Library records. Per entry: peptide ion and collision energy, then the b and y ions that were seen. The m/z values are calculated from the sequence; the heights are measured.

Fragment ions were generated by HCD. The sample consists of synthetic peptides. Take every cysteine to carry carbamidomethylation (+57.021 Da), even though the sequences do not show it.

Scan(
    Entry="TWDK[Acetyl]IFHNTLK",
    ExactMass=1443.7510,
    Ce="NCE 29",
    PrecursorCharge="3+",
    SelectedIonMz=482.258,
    msms=[(147.113, 53, "y1"), (260.197, 19, "y2"), (288.134, 18, "b2"), (361.245, 2, "y3"), (380.211, 2, "y6^2+"), (436.753, 2, "y7^2+"), (475.287, 12, "y4"), (521.806, 21, "y8^2+"), (579.319, 100, "y9^2+"), (612.346, 17, "y5"), (672.359, 22, "y10^2+"), (759.415, 35, "y6"), (872.499, 24, "y7"), (1157.631, 2, "y9")]
)

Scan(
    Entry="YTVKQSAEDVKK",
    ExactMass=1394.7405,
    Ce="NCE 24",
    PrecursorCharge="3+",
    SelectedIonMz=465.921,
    msms=[(147.113, 3, "y1"), (245.155, 3, "y4^2+"), (265.118, 29, "b2"), (309.676, 6, "y5^2+"), (345.195, 6, "y6^2+"), (354.190, 6, "b6^2+"), (374.276, 10, "y3"), (388.711, 6, "y7^2+"), (389.708, 6, "b7^2+"), (454.230, 10, "b8^2+"), (489.303, 19, "y4"), (511.743, 6, "b9^2+"), (516.788, 19, "y9^2+"), (566.322, 100, "y10^2+"), (616.846, 94, "y11^2+"), (618.346, 35, "y5"), (620.340, 3, "b5"), (689.383, 10, "y6"), (707.372, 3, "b6"), (776.415, 6, "y7"), (778.409, 10, "b7"), (904.473, 6, "y8")]
)

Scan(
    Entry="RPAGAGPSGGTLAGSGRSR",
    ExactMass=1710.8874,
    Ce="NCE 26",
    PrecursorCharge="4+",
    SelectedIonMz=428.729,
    msms=[(175.119, 2, "y1"), (227.132, 2, "b5^2+"), (255.643, 6, "b6^2+"), (304.169, 5, "b7^2+"), (310.167, 3, "y6^2+"), (345.686, 11, "y7^2+"), (347.685, 3, "b8^2+"), (382.220, 7, "b4"), (401.546, 25, "y13^3+"), (402.228, 11, "y8^2+"), (404.707, 1, "b10^2+"), (420.553, 2, "y14^3+"), (452.752, 9, "y9^2+"), (453.257, 22, "b5"), (481.262, 20, "y10^2+"), (509.773, 51, "y11^2+"), (510.278, 100, "b6"), (553.289, 59, "y12^2+"), (601.815, 10, "y13^2+"), (619.327, 1, "y6"), (630.326, 3, "y14^2+"), (694.363, 2, "b8")]
)

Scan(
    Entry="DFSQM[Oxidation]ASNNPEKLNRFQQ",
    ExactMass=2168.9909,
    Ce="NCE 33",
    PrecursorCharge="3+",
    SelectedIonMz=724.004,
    msms=[(147.076, 27, "y1"), (263.103, 70, "b2"), (275.135, 5, "y2"), (350.135, 16, "b3"), (422.203, 4, "y3"), (467.267, 13, "y7^2+"), (478.193, 4, "b4"), (531.788, 4, "y8^2+"), (578.305, 16, "y4"), (580.315, 47, "y9^2+"), (625.229, 5, "b5"), (637.336, 20, "y10^2+"), (692.347, 61, "y5"), (694.357, 18, "y11^2+"), (737.873, 61, "y12^2+"), (773.392, 100, "y13^2+"), (805.432, 81, "y6"), (846.910, 52, "y14^2+"), (910.939, 9, "y15^2+"), (933.526, 39, "y7"), (954.455, 23, "y16^2+"), (1062.569, 13, "y8"), (1159.622, 72, "y9"), (1273.665, 11, "y10")]
)

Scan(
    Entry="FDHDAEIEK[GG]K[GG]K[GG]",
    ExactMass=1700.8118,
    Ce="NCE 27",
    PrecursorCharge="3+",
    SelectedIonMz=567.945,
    msms=[(261.156, 62, "y1"), (263.103, 9, "b2"), (358.138, 15, "b6^2+"), (373.219, 27, "y3^2+"), (400.162, 9, "b3"), (414.680, 12, "b7^2+"), (437.741, 12, "y4^2+"), (494.283, 21, "y5^2+"), (503.294, 63, "y2"), (515.188, 16, "b4"), (586.226, 9, "b5"), (600.270, 13, "b9^2+"), (715.268, 100, "b6"), (720.365, 33, "y9^2+"), (721.339, 56, "b10^2+"), (745.432, 48, "y3"), (828.352, 57, "b7"), (874.474, 33, "y4"), (957.395, 39, "b8"), (987.558, 9, "y5")]
)

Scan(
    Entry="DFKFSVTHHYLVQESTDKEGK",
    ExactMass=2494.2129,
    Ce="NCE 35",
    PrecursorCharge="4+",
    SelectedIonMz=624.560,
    msms=[(147.113, 100, "y1"), (204.134, 45, "y2"), (263.103, 11, "b2"), (333.177, 21, "y3"), (339.177, 7, "y6^2+"), (374.188, 3, "y10^3+"), (382.693, 18, "y7^2+"), (391.198, 5, "b3"), (461.272, 27, "y4"), (492.254, 5, "b12^3+"), (511.243, 8, "y9^2+"), (511.923, 7, "y13^3+"), (538.266, 12, "b4"), (550.270, 23, "b9^2+"), (560.778, 13, "y10^2+"), (576.299, 27, "y5"), (617.320, 11, "y11^2+"), (631.801, 40, "b10^2+"), (653.325, 6, "y17^3+"), (677.346, 31, "y6"), (688.343, 48, "b11^2+"), (698.851, 5, "y12^2+"), (702.348, 11, "y18^3+"), (724.366, 11, "b6"), (737.878, 28, "b12^2+"), (764.378, 38, "y7"), (767.381, 7, "y13^2+"), (801.907, 7, "b13^2+"), (893.421, 22, "y8"), (962.473, 9, "b8"), (979.484, 12, "y17^2+"), (1021.480, 7, "y9"), (1120.548, 7, "y10")]
)

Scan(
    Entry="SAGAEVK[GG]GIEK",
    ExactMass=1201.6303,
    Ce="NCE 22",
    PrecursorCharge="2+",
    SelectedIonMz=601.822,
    msms=[(147.113, 15, "y1"), (159.076, 13, "b2"), (216.098, 16, "b3"), (276.155, 13, "y2"), (287.135, 21, "b4"), (416.178, 18, "b5"), (446.261, 34, "y4"), (494.277, 14, "y8^2+"), (515.246, 16, "b6"), (522.788, 100, "y9^2+"), (558.306, 14, "y10^2+"), (688.399, 46, "y5"), (757.384, 22, "b7"), (787.467, 40, "y6"), (814.405, 4, "b8"), (916.510, 55, "y7"), (927.489, 15, "b9"), (987.547, 10, "y8"), (1044.568, 40, "y9"), (1056.532, 21, "b10")]
)